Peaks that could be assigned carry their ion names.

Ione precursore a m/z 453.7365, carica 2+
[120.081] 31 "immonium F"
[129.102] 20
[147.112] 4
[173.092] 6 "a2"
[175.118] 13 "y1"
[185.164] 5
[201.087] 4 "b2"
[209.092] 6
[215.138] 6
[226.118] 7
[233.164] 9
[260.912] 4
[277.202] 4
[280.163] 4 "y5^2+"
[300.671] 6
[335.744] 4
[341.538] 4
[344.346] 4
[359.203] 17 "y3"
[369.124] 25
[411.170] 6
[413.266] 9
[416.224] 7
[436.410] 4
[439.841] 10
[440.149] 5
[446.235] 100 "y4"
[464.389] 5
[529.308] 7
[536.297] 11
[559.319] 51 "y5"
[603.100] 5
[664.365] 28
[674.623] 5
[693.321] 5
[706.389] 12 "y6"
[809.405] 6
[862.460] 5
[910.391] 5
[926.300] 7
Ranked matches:
- EAFISPSR - 98%
Matched intensity: 50%
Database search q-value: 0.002
Observed mass: 905.458 Da
Residues whose order the peaks leave open: E1-A2, P6-S7

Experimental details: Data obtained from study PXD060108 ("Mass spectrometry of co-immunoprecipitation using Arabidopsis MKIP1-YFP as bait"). The sample material stems from Arabidopsis thaliana. Sample conditions: strain: Col-0; extract: anti-YFP co-immunoprecipitate. Enzymatic digestion was performed using trypsin. Acquisition was done on Q Exactive. The software merged each recognised isotope cluster into one peak at charge 1.